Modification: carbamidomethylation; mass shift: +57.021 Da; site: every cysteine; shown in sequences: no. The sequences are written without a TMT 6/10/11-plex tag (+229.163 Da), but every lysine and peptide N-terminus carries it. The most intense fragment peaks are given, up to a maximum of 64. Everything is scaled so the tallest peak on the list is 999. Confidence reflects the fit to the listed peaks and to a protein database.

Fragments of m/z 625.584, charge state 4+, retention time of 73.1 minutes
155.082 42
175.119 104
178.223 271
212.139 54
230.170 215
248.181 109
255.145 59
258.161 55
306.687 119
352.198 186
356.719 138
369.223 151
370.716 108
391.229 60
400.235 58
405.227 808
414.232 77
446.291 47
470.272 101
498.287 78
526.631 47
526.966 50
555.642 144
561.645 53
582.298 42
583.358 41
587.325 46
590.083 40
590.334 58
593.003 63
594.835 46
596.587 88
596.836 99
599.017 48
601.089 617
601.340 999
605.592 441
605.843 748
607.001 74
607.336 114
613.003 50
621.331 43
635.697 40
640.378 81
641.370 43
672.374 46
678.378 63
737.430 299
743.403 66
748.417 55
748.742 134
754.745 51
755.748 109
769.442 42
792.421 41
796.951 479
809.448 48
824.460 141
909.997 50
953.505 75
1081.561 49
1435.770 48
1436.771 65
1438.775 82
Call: ERPQS[+79.9663]PGKQESPGITPPR (99%)
Modifications: phosphorylation on S5
Elemental formula: C99[13C]8H178N29[15N]2O35P
Theoretical neutral mass: 2498.3048 Da
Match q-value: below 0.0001
Protein: Proliferation marker protein Ki-67 (Mki67, E9PVX6)
Location: 513-530
Order not fixed by the main ion series: E1-R2, P6-K8
Explained peaks: 155.082 internal PG, 175.119 y1, 230.170 intact tag, 255.145 y2-NH3, 258.161 b2++, 306.687 b3++, 352.198 y3-NH3, 369.223 y3, 370.716 b4++, 405.227 b5-H3PO4++, 470.272 y4, 498.287 b2-NH3, 583.358 y5, 601.089 precursor-H3PO4++++, 601.340 precursor-H3PO4++++ 13C, 621.331 precursor-NH3++++, 640.378 y6, 737.430 y7, 769.442 internal PGKQE, 796.951 y13++, 809.448 b5-H3PO4, 824.460 y8, 909.997 b13-H3PO4++, 953.505 y9, 1081.561 y10

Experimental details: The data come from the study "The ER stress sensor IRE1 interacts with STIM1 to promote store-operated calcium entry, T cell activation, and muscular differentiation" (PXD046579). Biological source: Mus musculus. Lysis, trypsin digestion, TMT labelling, pooling, Fe-NTA phosphopeptide enrichment; nanoLC C18 180 min gradient on Orbitrap Fusion Lumos, DDA with HCD MS2 in Orbitrap. Recorded for this sample: strain: mouse embryonic fibroblasts; material: cells; medium: 25 mM glucose medium; extract: Fe-NTA phosphopeptide enrichment; mixed genotypes: IRE1 knockout and IRE1 knockout with IRE1-HA re-expression. Protein cleavage by trypsin. Spectra were acquired by HCD fragmentation; the instrument was Orbitrap Fusion Lumos.